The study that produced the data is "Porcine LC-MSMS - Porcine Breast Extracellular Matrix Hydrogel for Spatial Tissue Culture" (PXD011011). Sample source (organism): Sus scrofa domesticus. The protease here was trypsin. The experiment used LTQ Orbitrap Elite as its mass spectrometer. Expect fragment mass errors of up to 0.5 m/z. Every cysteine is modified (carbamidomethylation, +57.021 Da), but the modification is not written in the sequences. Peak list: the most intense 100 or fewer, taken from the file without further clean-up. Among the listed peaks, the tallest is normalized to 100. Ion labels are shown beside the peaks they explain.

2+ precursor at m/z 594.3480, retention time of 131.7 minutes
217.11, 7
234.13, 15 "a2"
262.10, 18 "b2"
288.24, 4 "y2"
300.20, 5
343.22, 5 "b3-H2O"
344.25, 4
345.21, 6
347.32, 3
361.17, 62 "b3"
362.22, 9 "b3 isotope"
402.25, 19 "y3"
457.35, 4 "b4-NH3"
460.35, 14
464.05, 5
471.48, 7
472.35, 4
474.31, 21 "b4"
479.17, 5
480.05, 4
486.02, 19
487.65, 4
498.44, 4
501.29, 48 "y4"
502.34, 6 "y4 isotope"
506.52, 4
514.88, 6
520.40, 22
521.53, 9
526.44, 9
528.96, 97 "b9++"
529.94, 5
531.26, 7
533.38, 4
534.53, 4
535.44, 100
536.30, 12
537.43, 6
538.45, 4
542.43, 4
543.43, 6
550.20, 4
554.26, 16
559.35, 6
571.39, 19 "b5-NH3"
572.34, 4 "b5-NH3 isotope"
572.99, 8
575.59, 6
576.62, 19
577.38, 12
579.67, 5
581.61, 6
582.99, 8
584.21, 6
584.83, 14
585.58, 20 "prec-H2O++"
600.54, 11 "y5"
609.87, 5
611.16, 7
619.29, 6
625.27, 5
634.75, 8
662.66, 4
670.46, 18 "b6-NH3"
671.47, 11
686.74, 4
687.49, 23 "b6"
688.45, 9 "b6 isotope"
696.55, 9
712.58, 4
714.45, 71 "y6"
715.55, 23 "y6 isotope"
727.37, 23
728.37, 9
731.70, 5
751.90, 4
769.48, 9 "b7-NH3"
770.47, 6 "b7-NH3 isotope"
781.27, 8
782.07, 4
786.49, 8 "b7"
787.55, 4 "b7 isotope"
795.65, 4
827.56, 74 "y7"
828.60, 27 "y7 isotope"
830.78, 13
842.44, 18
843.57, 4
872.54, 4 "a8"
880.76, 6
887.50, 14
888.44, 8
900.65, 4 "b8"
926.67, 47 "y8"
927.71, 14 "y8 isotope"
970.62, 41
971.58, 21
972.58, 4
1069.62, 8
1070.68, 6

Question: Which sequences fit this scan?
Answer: NFVINVVNRL, probability 99%

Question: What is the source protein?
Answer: VWFA domain-containing protein (A0A8D0MCD5), residues 690 to 699 (shared; other genes: 12).

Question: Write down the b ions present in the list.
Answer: b2, b3, b4, b6, b7, b8 and b9.

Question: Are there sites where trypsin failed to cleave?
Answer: 1, after R9.